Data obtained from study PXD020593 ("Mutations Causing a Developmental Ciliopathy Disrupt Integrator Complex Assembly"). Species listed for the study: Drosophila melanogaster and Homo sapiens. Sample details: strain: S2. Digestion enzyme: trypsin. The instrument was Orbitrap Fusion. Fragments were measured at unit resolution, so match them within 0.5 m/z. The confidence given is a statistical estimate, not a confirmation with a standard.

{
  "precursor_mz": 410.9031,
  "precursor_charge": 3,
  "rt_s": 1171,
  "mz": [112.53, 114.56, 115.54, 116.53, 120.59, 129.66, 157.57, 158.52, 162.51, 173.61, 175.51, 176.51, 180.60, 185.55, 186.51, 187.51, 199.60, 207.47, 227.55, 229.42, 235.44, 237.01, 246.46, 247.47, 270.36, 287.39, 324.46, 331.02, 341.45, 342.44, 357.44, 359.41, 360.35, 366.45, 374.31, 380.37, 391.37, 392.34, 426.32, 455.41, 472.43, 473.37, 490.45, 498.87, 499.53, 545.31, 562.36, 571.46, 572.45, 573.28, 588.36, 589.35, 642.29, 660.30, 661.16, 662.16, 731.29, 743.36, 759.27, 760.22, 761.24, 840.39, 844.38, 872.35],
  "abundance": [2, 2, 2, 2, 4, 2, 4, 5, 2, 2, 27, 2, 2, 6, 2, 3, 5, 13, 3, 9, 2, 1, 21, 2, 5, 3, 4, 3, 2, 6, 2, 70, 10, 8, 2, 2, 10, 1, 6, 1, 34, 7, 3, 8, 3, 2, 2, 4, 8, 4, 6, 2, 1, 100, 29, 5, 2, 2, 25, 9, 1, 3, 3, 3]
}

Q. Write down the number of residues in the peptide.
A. 11 amino acid residues.

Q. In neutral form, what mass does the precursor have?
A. 1229.687 Da, calculated as (m/z − 1.00728) × 3.

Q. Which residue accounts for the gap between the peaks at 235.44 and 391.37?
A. Between the peaks lies a gap of 155.93, matching arginine (R), for which the residue mass is 156.10.

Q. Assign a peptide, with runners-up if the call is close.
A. SFRPGDVILAR
Confidence: 99%
Other contenders: -

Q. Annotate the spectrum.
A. 175.51 [y1] | 235.44 [b2] | 246.46 [y2] | 331.02 [b6(2+)] | 342.44 [y3-NH3] | 359.41 [y3] | 360.35 [y3 M+1] | 391.37 [b3] | 392.34 [b3 M+1] | 472.43 [y4] | 473.37 [y4 M+1] | 498.87 [y9(2+)] | 571.46 [y5] | 572.45 [y10(2+)] | 660.30 [b6] | 661.16 [b6 M+1] | 759.27 [b7] | 760.22 [b7 M+1]

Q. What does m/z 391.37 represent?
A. At m/z 391.37: b3, corresponding to the first 3 residues (SFR), charge 1+.